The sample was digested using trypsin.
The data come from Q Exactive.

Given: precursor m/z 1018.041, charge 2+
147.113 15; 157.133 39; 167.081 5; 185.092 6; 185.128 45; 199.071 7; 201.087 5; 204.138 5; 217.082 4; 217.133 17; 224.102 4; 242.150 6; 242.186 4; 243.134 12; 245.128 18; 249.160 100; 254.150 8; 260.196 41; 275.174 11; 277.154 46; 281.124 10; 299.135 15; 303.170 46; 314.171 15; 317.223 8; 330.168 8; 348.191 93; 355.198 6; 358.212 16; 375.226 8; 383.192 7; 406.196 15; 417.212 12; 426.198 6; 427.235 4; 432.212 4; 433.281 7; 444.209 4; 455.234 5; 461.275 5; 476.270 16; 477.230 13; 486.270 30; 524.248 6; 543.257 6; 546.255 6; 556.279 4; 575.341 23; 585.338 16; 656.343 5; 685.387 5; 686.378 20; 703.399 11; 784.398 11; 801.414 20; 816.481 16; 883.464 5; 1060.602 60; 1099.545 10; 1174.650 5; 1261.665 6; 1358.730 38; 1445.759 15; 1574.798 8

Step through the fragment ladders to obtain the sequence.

Neutral mass 2034.067 Da (precursor m/z 1018.041, 2+).

y ladder as read from the C-terminus, with water plus a proton (19.018) as the base:
y1 147.113: +128.095 = K
y2 260.196: +113.083 = L/I
y3 375.226: +115.030 = D
y4 476.270: +101.044 = T
y5 575.341: +99.071 = V
y6 703.399: +128.058 = Q
y7 816.481: +113.082 = L/I
y9 1060.602: +244.121 = a mass that would fit F + P, or L/I + M
y10 1174.650: +114.048 = N
y11 1261.665: +87.015 = S
y12 1358.730: +97.065 = P
y13 1445.759: +87.029 = S
y14 1574.798: +129.039 = E
The whole peptide (MH+) lies 460.28 above the last y ion, matching an unassigned stretch

Take a proton (1.007) as the start and read the b series from the N-terminus:
b2 185.128: +184.121 = a mass that would fit A + L/I
b3 348.191: +163.063 = Y
b4 461.275: +113.084 = L/I

Partial sequence: <184.121>YLESPSN<244.121>LQVTDLK. Mass does not tell L from I, so L stands for either.

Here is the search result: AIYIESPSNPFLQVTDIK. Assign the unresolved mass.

AI accounts for the 184.121 gap (calc. 184.121).
PF accounts for the 244.121 gap (calc. 244.121).
Peptide mass: 2034.067 Da (calculated).

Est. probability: 99%
Labelled peaks: {"249.16": "int IY-CO", "348.19": "b3", "1060.60": "y9", "277.15": "int IY", "185.13": "b2", "260.20": "y2", "157.13": "a2", "1358.73": "y12", "486.27": "int PFLQ", "575.34": "y5", "686.38": "y6-NH3", "245.13": "int PF", "217.13": "int PF-CO", "476.27": "y4", "816.48": "y7", "358.21": "int PFL", "585.34": "int PFLQV", "406.20": "int YIE", "1445.76": "y13", "299.14": "int PSN", "147.11": "y1", "243.13": "int IE", "703.40": "y6", "281.12": "int PSN-H2O", "1574.80": "y14", "375.23": "y3", "330.17": "int IES", "433.28": "a4", "199.07": "int ES-H2O", "242.15": "int LQ", "185.09": "int SP", "1261.67": "y11", "543.26": "int PSNPF", "685.39": "y6-H2O", "167.08": "int SP-H2O", "1174.65": "y10", "656.34": "int PSNPFL", "461.28": "b4", "444.21": "int QVTD", "217.08": "int ES", "242.19": "y2-H2O"}